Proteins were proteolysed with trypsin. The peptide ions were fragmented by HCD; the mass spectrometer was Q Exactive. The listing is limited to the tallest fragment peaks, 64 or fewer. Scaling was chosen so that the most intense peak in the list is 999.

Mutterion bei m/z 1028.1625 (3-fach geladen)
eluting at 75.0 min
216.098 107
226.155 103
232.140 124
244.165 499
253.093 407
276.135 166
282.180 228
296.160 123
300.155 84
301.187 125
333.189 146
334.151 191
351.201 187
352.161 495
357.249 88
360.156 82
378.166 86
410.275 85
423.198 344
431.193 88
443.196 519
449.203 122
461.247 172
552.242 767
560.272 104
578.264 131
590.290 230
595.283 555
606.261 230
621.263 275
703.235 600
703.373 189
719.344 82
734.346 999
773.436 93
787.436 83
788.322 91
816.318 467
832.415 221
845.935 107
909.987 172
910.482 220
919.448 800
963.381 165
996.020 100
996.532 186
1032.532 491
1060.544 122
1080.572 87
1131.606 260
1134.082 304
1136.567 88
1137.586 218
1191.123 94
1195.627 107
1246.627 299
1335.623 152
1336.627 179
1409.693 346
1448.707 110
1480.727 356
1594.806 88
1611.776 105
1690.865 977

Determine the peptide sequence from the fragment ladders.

The precursor at m/z 1028.1625, charge 3+, has a neutral mass of 3081.466 Da.

In the y series, reading runs from the C-terminus and begins at water plus a proton (19.018):
y2 232.140: +213.122 = a gap, perhaps G + R, or N + V
y3 333.189: +101.049 = T
y4 461.247: +128.058 = Q
y5 590.290: +129.043 = E
y6 703.373: +113.083 = L/I
y7 832.415: +129.042 = E
y8 919.448: +87.033 = S
y9 1032.532: +113.084 = L/I
y10 1131.606: +99.074 = V
y11 1246.627: +115.021 = D
y12 1409.693: +163.066 = Y
y13 1480.727: +71.034 = A
y15 1690.865: +210.138 = a gap, perhaps L/I + P
From: last y ion; to: whole peptide (MH+); difference: 1391.61 = an unresolved gap

Reading from the N-terminal end, the b series starts at a proton (1.007):
b2 253.093: +252.086 = a gap, perhaps D + H
b3 352.161: +99.068 = V
b4 423.198: +71.037 = A
b5 552.242: +129.044 = E
b6 703.235: +150.993 = C(+47.98)
b7 816.318: +113.083 = L/I
b8 963.381: +147.063 = F

b 963.381 plus y 1690.865 differs from the neutral mass plus two protons by 429.23 = an unresolved gap

These singly charged ions give only part of the sequence: (252.086 Da)VAEC(+47.98)LF(429.23 Da)(210.138 Da)AYDVLSELEQT(213.122 Da). Any L could be I.

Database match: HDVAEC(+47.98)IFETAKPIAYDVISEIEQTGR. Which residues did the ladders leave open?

252.086 = HD (calculated 252.086)
429.23 = ETAK (calculated 429.222)
210.138 = PI (calculated 210.137)
213.122 = GR (calculated 213.123)
Peptide mass: 3081.460 Da (calculated).

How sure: 90%
Assignments:
ion	m/z
int KP	226.155
y2	232.140
b2	253.093
int PIA	282.180
int VAE	300.155
int TAK	301.187
y3	333.189
b3-H2O	334.151
b3	352.161
int FET-H2O	360.156
int FET	378.166
int AKPI	410.275
b4	423.198
int FETA	449.203
y4	461.247
b5	552.242
int PIAYD	560.272
y5	590.290
b6	703.235
y6	703.373
a7	788.322
b7	816.318
y7	832.415
y15²⁺	845.935
y16²⁺	909.987
y16²⁺ iso1	910.482
y8	919.448
b8	963.381
y18²⁺	996.020
y9	1032.532
y19²⁺	1060.544
y10	1131.606
y20²⁺	1134.082
y11	1246.627
y12	1409.693
y13	1480.727
y15	1690.865